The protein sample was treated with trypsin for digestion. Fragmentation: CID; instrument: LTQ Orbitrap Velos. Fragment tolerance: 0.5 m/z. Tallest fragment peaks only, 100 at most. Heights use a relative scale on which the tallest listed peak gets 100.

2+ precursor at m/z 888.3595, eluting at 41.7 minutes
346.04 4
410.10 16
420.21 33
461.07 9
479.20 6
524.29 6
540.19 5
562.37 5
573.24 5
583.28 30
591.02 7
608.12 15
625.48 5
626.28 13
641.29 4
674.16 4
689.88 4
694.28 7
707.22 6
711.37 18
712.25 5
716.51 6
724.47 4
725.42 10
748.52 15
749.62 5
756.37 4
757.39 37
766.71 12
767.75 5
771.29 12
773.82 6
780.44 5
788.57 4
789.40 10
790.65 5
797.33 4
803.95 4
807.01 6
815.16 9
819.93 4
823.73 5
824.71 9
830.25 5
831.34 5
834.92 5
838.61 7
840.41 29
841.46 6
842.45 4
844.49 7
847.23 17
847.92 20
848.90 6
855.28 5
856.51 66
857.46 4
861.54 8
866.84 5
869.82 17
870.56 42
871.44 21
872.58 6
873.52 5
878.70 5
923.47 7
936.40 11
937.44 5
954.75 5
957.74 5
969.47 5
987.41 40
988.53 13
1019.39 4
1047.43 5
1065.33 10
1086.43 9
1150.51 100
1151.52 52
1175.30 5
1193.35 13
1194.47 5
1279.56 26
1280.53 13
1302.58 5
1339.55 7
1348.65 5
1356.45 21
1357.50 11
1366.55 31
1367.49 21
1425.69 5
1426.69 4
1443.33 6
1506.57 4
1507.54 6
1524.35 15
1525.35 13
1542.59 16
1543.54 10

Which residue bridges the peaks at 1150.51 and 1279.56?
The spacing comes out at 129.05. That corresponds to glutamate (E), residue mass 129.04.

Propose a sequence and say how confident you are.
  FDM[Oxidation]SEYM[Oxidation]EQYSVSK (0.99)

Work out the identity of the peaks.
420.21 = y4; 583.28 = y5; 711.37 = y6; 840.41 = y7; 987.41 = y8; 1150.51 = y9; 1279.56 = y10; 1366.55 = y11; 757.39 = y12++; 410.10 = b3; 626.28 = b5; 789.40 = b6; 936.40 = b7; 1065.33 = b8; 1193.35 = b9; 1356.45 = b10; 1542.59 = b12; 694.28 = y6-NH3; 969.47 = y8-H2O; 1348.65 = y11-H2O; 748.52 = y12-H2O++; 479.20 = b4-H2O; 608.12 = b5-H2O; 771.29 = b6-H2O; 1175.30 = b9-H2O; 712.25 = y6 isotope; 841.46 = y7 isotope; 937.44 = b7 isotope; 988.53 = y8 isotope; 1151.52 = y9 isotope; 1194.47 = b9 isotope; 1280.53 = y10 isotope; 1357.50 = b10 isotope; 1367.49 = y11 isotope; 1543.54 = b12 isotope

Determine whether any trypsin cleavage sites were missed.
None.

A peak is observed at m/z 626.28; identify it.
For m/z 626.28, the assignment is b5: the first 5 residues (FDMSE), charge 1+.

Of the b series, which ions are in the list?
b3, b5, b6, b7, b8, b9, b10 and b12.

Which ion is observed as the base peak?
Assignment for m/z 1150.51: y9, i.e. the last 9 residues (YMEQYSVSK), charge 1+.